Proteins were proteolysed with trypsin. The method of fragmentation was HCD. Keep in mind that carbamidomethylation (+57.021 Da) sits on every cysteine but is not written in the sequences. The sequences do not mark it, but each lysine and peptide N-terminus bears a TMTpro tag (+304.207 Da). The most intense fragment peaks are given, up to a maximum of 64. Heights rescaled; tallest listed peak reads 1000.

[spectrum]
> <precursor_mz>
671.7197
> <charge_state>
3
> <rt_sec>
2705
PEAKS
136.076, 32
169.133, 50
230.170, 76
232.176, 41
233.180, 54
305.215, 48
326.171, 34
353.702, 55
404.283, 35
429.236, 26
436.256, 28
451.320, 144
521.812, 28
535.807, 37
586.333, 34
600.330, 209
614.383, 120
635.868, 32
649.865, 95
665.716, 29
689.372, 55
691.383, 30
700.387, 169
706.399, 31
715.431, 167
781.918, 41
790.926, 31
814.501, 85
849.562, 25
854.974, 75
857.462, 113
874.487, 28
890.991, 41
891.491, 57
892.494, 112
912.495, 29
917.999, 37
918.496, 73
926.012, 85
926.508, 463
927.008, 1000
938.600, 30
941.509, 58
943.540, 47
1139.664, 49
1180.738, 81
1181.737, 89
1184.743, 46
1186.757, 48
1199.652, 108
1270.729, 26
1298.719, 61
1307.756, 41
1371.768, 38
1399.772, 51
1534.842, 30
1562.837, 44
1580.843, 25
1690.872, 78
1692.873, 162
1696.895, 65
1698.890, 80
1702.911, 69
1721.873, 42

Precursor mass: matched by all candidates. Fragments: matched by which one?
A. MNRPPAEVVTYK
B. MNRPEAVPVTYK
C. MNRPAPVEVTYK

MNRPAPVEVTYK, labeled C.

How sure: almost certain, 99%
Marked peaks: y5-NH3 = 926.508, b8++ = 600.330, b10++ = 700.387, y3 = 715.431, y1 = 451.320, y2 = 614.383, b5-NH3 = 857.462, b8 = 1199.652, b9++ = 649.865, y4 = 814.501, b9 = 1298.719, b3++ = 353.702, b3-NH3 = 689.372, b10 = 1399.772, y7 = 1139.664, intact tag = 305.215, y5 = 943.540, b11 = 1562.837, b11++ = 781.918, y9 = 1307.756, a10 = 1371.768, b7++ = 535.807, internal PVE = 326.171, imm Y = 136.076, b3 = 706.399, a11 = 1534.842, b10-H2O++ = 691.383, parent-H2O+++ = 665.716, b1 = 436.256, y6++ = 521.812, b5 = 874.487, a9 = 1270.729, b5-NH3++ = 429.236